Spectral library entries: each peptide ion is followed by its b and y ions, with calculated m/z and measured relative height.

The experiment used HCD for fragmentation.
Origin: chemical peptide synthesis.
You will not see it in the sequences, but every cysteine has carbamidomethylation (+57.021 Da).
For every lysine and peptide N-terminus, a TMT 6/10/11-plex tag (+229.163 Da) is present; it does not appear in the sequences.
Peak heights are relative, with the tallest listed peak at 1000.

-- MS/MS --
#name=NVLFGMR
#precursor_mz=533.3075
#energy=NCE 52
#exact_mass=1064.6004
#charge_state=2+
#m/z  RelativeIntensity  annotation
175.119  590  y1
306.159  50  y2
344.213  1000  b1
363.181  80  y3
443.282  770  b2
510.249  50  y4
556.366  340  b3
623.333  40  y5
703.434  40  b4
722.402  20  y6
760.456  20  b5

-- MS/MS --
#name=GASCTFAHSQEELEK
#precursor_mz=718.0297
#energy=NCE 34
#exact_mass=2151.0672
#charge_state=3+
#m/z  RelativeIntensity  annotation
120.081  220  F immonium
287.192  30  b1
358.229  40  b2
376.276  450  y1
445.261  50  b3
505.318  360  y2
531.255  450  b8(2+)
574.771  410  b9(2+)
605.291  90  b4
614.822  270  y8(2+)
618.402  370  y3
638.801  200  b10(2+)
650.341  70  y9(2+)
703.322  350  b11(2+)
706.339  450  b5
747.445  380  y4
767.843  300  b12(2+)
824.385  60  b13(2+)
853.408  430  b6
854.414  120  y12(2+)
876.488  420  y5
888.907  50  b14(2+)
924.445  1000  b7
1004.546  290  y6
1061.504  90  b8
1091.578  590  y7
1228.637  90  y8
1299.674  30  y9

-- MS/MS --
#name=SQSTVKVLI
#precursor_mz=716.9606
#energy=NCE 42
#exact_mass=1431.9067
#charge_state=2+
#m/z  RelativeIntensity  annotation
132.102  30  y1
245.186  20  y2
317.202  350  b1
445.261  280  b2
532.293  210  b3
545.337  1000  b6(2+)
594.871  550  b7(2+)
633.341  520  b4
651.413  200  b8(2+)
701.512  230  y4
732.409  410  b5
800.581  80  y5
901.628  50  y6
988.660  70  y7
1116.719  60  y8